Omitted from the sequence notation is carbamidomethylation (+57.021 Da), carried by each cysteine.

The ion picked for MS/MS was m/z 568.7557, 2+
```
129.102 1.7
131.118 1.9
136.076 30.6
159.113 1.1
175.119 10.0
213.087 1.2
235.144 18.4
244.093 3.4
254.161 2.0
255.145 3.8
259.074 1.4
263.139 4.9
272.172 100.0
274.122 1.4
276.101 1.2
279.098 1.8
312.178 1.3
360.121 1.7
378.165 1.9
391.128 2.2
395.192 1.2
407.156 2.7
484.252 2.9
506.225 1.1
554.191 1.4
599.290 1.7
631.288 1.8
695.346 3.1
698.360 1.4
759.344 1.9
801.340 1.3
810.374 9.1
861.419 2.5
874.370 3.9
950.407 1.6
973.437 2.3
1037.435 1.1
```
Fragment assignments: 272.172 y2, 136.076 imm Y, 235.144 a2, 175.119 y1, 810.374 y7-CH4SO, 263.139 b2, 874.370 y7, 255.145 y2-NH3, 244.093 int DQ, 695.346 y6-CH4SO, 484.252 y4, 407.156 int YDQ, 973.437 y8-CH4SO, 391.128 int DQM[Oxidation], 254.161 y2-H2O, 378.165 b3, 759.344 y6, 631.288 y5, 279.098 int YD, 360.121 int M[Oxidation]PD, 554.191 int YDQM[Oxidation], 801.340 b7-CH4SO, 276.101 int QM[Oxidation], 213.087 int PD, 1037.435 y8, 506.225 b4
Peptide matches:
- VYDQM[Oxidation]PDPR (prob. 0.99)
Formula: C48H73N13O17S
Theoretical neutral mass: 1135.4968 Da
Precursor mass error: +0.0 ppm
Intensity explained: 93%
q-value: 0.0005
Precursor neutral mass: 1135.497 Da
Order not shown by the fragments: P6-D7

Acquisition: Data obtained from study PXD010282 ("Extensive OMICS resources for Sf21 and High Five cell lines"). Species listed for the study: Spodoptera frugiperda and Trichoplusia ni. Proteolytic enzyme: trypsin. Charge deconvolution was applied to those fragments whose charge was readable.